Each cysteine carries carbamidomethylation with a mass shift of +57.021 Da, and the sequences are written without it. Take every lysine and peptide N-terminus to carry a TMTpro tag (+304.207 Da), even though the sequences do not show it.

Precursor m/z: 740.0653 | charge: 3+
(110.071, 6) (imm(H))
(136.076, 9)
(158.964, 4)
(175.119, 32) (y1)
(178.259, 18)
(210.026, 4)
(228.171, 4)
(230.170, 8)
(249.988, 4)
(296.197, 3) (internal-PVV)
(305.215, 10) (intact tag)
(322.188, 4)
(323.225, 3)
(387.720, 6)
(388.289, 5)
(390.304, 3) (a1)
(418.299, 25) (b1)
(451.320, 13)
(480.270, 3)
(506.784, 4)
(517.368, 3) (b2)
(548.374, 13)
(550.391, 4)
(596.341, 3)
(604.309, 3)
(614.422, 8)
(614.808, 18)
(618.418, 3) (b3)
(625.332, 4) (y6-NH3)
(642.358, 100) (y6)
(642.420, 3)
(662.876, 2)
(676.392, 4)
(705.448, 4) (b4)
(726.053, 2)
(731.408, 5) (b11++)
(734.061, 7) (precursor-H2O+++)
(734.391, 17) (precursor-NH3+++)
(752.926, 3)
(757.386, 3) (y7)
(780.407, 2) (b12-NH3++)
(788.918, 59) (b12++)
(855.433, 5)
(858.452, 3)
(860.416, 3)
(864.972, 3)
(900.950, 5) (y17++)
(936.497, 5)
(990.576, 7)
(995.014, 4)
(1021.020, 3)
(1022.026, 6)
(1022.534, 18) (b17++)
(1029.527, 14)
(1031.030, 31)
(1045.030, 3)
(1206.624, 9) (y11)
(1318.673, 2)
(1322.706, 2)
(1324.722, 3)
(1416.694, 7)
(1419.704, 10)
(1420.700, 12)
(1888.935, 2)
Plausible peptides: {"LVTSIGDVVNHDPVVGDR with a sodium ion in place of a proton (+21.982 Da); the site is not settled": "probable, 90%"}
Protein match: Glycogen phosphorylase, brain form (Pygb, Q8CI94); Protein positions: 623-640

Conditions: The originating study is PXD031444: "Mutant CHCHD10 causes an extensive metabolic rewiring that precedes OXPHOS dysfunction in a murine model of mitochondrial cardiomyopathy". organism=Mus musculus. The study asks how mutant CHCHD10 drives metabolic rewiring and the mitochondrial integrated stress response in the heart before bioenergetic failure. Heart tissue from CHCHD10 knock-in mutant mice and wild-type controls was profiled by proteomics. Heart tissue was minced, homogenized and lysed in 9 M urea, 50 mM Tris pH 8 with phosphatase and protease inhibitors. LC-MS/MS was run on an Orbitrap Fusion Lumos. Sample details: material: heart. Enzyme used for proteolysis: trypsin. Instrument = Orbitrap Fusion Lumos; fragmentation = HCD.